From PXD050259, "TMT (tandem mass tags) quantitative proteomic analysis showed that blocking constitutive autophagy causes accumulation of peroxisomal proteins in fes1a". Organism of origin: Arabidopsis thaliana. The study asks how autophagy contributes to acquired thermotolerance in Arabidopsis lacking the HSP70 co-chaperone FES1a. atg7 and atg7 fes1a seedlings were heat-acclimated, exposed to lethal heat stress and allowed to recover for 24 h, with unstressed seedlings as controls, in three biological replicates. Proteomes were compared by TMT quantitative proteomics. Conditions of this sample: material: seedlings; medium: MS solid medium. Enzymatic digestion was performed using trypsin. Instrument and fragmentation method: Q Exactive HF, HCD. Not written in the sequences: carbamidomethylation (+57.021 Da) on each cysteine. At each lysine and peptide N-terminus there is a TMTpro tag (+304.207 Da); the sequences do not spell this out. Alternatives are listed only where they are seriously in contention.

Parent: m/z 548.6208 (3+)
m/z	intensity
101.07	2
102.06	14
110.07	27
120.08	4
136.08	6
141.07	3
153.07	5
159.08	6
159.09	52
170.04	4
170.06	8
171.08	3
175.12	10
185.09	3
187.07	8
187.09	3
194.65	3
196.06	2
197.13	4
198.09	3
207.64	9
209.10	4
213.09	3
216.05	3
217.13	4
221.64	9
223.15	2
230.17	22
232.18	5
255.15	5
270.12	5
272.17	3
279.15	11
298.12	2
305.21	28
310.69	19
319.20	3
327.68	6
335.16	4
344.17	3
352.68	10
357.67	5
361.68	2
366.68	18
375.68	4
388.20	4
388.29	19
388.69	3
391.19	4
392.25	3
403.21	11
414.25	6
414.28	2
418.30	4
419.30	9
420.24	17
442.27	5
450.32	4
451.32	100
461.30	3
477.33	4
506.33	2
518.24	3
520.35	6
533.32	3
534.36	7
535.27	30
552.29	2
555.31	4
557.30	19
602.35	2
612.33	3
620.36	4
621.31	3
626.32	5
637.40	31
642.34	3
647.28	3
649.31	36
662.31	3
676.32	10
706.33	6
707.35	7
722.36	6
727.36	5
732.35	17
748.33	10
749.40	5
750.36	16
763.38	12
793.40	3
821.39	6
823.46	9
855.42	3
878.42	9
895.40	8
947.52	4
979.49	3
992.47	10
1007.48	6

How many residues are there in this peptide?
Its length is 9 residues.

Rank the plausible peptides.
DDNTAGEWK
Confidence in the match: 99%
Next best: none

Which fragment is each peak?
451.32 -> y1 +K | 637.40 -> y2 +W | 319.20 -> y2^2 | 823.46 -> y4 +GE | 420.24 -> b1 +D | 535.27 -> b2 +D | 649.31 -> b3 +N | 750.36 -> b4 +T | 821.39 -> b5 +A | 878.42 -> b6 +G | 310.69 -> y2-NH3^2 | 732.35 -> b4-H2O | 392.25 -> a1 | 621.31 -> a3 | 722.36 -> a4 | 793.40 -> a5 | 159.08 -> int. GE-CO | 187.07 -> int. GE | 102.06 -> imm E | 159.09 -> imm W | 305.21 -> cleaved tag
Apparently also in the isolation window: HDPPFTEDMPR, charge 3, m/z 549.27; its peaks: 175.12 -> y1 | 272.17 -> y2 | 403.21 -> y3 | 518.24 -> y4 | 557.30 -> b2 | 647.28 -> y5 | 748.33 -> y6 | 895.40 -> y7